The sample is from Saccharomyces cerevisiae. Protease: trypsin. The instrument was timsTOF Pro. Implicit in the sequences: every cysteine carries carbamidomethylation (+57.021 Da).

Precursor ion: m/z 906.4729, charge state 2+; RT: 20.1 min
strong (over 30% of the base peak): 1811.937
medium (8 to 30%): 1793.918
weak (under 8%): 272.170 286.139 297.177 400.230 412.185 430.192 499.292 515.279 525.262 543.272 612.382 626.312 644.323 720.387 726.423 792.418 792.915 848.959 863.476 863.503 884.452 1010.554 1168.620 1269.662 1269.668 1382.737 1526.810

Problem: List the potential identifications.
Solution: {"DLGSGLTGTFHNLVQPR": "99%"}

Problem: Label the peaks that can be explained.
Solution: 1811.937 = precursor+, 1269.668 = y11+, 1168.620 = y10+, 400.230 = y3+, 1526.810 = y14+, 626.312 = b7-H2O+, 848.959 = y16++, 272.170 = y2+, 792.915 = y15++ isotope, 1010.554 = y8+, 726.423 = y6+, 543.272 = b6+, 863.476 = y7+, 515.279 = a6+, 792.418 = y15++, 720.387 = y13++, 430.192 = b5+, 1382.737 = y12+, 412.185 = b5-H2O+, 525.262 = b6-H2O+, 499.292 = y4+, 644.323 = b7+, 612.382 = y5+, 286.139 = b3+

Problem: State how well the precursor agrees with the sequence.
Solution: The calculated value is m/z 906.4736, and the resulting error is -0.7 ppm.